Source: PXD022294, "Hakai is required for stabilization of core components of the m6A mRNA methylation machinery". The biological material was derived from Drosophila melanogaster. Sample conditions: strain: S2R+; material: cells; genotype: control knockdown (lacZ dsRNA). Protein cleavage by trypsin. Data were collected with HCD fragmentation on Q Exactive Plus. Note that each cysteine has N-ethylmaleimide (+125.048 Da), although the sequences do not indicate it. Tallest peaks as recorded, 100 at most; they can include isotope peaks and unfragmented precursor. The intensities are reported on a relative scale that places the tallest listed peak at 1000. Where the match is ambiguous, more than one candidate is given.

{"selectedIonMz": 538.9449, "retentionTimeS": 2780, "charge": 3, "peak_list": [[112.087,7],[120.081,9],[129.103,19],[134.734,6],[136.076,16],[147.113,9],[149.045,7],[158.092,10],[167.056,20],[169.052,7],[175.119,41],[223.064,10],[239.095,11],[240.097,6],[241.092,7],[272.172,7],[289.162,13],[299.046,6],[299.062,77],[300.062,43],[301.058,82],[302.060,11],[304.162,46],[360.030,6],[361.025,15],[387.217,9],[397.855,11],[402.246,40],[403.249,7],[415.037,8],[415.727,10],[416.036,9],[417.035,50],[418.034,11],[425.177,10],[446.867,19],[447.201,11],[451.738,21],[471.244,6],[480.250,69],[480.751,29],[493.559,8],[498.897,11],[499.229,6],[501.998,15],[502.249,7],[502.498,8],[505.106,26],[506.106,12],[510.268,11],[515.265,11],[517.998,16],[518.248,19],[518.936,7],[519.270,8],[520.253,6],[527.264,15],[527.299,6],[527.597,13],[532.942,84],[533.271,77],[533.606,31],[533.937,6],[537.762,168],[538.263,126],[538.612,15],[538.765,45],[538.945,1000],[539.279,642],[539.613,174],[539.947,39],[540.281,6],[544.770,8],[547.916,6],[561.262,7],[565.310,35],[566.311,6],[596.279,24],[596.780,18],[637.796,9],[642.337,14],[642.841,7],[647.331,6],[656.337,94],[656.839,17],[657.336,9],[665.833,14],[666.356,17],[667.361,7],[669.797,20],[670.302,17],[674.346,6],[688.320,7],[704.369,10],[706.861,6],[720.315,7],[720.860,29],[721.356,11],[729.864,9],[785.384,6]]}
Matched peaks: 175.12 (y1 +R) | 304.16 (y2 +E) | 561.26 (y4 +QE) | 674.35 (y5 +L) | 415.73 (y6^2+ +R) | 480.25 (y7^2+ +E) | 544.77 (y8^2+ +E) | 665.83 (y10^2+ +IE) | 527.30 (b4) | 656.34 (b5 +E) | 785.38 (b6 +E) | 471.24 (b7^2+ +R) | 720.86 (b11^2+) | 158.09 (y1-17) | 510.27 (b4-17) | 519.27 (b8-17^2+) | 647.33 (b10-18^2+) | 532.94 (parent-18^3+) | 538.95 (parent^3+) | 112.09 (Imm-R-17) | 480.75 (y7^2+ iso1) | 533.27 (parent-18^3+ iso1) | 533.61 (parent-18^3+ iso2) | 533.94 (parent-18^3+ iso3) | 539.28 (parent^3+ iso1) | 539.61 (parent^3+ iso2) | 539.95 (parent^3+ iso3) | 657.34 (b5 iso1) | 721.36 (b11^2+ iso1)
Candidate: QRIEEERLQEER [0.99]
Mass error: +0.4 ppm; Share of listed intensity explained: 64%; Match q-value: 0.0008; Protein: RE24907p (Saf-B, Q8IGV1); Protein positions: 606-617; Organism: Drosophila melanogaster